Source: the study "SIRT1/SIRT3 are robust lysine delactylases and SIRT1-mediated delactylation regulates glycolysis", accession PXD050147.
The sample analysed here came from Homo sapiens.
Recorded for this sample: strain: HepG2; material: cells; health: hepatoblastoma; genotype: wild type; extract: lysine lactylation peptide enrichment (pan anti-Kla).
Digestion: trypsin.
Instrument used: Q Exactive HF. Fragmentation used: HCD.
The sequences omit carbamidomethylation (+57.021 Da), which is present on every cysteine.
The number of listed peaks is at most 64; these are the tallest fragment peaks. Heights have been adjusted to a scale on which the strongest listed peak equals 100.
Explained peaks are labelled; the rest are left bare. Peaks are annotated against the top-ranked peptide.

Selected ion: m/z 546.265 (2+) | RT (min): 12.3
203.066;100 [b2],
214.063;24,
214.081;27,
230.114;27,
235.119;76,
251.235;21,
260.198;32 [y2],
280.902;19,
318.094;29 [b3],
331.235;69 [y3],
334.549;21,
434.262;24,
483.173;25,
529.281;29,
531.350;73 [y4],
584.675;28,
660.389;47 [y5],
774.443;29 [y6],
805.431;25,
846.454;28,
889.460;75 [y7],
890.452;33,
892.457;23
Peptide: SDDNEK[Lactyl]ALK [good]
PTMs: lactylation on K6
Chemical formula: C44H74N12O20
Monoisotopic mass: 1090.5142 Da
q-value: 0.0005
Protein match: Adenylate kinase 2, mitochondrial (AK2, P54819)
Species: Homo sapiens